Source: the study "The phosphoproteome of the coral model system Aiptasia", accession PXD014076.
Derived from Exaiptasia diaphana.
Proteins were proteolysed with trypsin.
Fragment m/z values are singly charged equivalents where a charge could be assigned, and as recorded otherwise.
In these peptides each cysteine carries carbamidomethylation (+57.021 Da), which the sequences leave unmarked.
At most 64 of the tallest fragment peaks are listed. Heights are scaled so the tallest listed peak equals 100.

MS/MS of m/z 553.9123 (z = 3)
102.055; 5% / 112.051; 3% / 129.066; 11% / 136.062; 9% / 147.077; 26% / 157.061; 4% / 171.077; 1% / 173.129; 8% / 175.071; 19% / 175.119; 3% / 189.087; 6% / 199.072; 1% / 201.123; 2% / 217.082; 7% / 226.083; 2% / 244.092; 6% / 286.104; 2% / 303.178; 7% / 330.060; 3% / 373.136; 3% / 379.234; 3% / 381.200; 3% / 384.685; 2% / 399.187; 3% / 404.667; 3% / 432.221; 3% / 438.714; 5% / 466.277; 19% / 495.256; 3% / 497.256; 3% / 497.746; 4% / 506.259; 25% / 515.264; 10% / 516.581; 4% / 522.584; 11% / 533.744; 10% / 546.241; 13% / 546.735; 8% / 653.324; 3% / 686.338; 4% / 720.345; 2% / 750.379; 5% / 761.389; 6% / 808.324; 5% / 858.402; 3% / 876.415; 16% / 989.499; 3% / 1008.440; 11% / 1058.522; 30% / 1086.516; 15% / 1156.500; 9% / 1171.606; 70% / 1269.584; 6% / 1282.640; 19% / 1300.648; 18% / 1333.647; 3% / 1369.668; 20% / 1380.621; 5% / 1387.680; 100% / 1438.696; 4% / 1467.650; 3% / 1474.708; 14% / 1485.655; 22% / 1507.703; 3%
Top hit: SSSELS(+79.97)IDSNKEQR
Estimated probability: 98%
Next best: n/a
Mods: phosphorylation on S6; Molecular formula: C62H107N20O31P; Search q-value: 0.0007; Source protein: ZZ-type domain-containing protein (A0A913X9F1); Residues: 496-509; Taxon: Exaiptasia diaphana; Observed mass: 1658.715 Da; Order not fixed by the main ion series: S3-E4, S9-K11
Labelled peaks:
102.055  Imm-E
147.077  a2
157.061  b2-H2O
175.071  b2
175.119  y1
189.087  internal-SE-CO
199.072  internal-SE-H2O
217.082  internal-SE
244.092  b3-H2O
303.178  y2
373.136  b4-H2O
381.200  y6++
432.221  y3
438.714  y7++
495.256  y8++
686.338  b7-H3PO4
761.389  y6
858.402  y7-H2O
876.415  y7
989.499  y8
1058.522  y9-H3PO4
1156.500  y9
1171.606  y10-H3PO4
1269.584  y10
1300.648  y11-H3PO4
1380.621  y11-H2O
1387.680  y12-H3PO4
1467.650  y12-H2O
1474.708  y13-H3PO4
1485.655  y12